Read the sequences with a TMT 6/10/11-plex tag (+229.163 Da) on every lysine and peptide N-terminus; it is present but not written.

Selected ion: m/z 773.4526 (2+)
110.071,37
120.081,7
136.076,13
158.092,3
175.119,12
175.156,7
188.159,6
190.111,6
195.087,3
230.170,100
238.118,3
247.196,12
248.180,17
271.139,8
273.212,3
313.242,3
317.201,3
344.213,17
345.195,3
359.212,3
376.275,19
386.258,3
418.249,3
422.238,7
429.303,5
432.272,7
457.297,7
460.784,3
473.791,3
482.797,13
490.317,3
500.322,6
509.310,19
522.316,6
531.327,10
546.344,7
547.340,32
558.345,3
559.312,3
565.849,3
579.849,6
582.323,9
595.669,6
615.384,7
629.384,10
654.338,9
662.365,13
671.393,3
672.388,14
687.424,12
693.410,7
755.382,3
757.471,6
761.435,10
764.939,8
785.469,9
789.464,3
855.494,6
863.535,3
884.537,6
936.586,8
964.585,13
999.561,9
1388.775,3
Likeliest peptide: NITNIVDGNK, high, 99%
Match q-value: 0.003
Protein match: SNF2 helicase, putative (PF3D7_0624600, C6KT82)
Matched peaks: 230.17: cleaved tag; 547.34: y3; 376.28: y1; 344.21: b1; 672.39: b4; 662.37: y4; 761.44: y5; 785.47: b5; 999.56: b7; 764.94: precursor-NH3^2+; 457.30: b2; 757.47: a5; 884.54: b6; 429.30: a2; 558.35: b3; 490.32: y2

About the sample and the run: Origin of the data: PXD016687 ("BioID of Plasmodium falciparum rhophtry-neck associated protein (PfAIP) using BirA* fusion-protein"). The sample was taken from Plasmodium falciparum. The study characterises the rhoptry protein ARO and its interacting protein AIP in Plasmodium falciparum and their role in red blood cell invasion. Proximity biotinylation (DiQ-BioID) was used: parasites expressing PfAIP-2xFKBP-GFP and a mCherry-FRB-BirA* ligase were split into rapalog-treated and untreated cultures, biotinylated proteins were enriched and compared by TMT labelling. Conditions of this sample: material: schizont-infected erythrocytes; genotype: PfAIP-2xFKBP-GFP with mCherry-FRB-BirA* ligase; extract: streptavidin enrichment of biotinylated proteins; method: TMT labelling, nanoLC-MS/MS Q Exactive Plus, positive DDA; mixed samples: rapalog-treated and untreated. Digestion enzyme: trypsin.